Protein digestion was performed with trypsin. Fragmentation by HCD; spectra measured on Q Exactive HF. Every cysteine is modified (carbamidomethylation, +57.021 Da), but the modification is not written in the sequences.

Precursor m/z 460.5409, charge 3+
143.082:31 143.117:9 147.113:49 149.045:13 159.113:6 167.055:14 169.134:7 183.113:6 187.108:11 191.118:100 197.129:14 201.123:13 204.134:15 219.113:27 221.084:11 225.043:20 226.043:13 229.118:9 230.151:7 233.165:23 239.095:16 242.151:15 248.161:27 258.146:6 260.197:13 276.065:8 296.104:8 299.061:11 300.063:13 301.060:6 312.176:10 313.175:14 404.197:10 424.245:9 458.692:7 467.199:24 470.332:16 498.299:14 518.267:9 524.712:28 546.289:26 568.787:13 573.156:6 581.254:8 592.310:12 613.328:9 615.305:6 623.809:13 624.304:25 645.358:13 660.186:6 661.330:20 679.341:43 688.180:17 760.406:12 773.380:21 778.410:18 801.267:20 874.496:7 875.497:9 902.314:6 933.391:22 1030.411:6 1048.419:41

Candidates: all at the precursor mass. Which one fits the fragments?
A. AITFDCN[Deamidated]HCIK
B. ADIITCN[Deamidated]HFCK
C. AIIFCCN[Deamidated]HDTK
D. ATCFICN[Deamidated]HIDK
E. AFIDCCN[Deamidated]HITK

E fits best. b and y ion matches: 2 for A, 1 for B, 2 for C, 1 for D and 10 for E.

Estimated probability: 99%
Fragment assignments: 191.12 is a2, 147.11 is y1, 1048.42 is y8, 524.71 is y8++, 248.16 is y2, 219.11 is b2, 467.20 is y7++, 933.39 is y7, 498.30 is y4, 613.33 is y5, 581.25 is y9++, 230.15 is y2-H2O, 1030.41 is y8-H2O, 573.16 is internal-CCN[Deamidated]H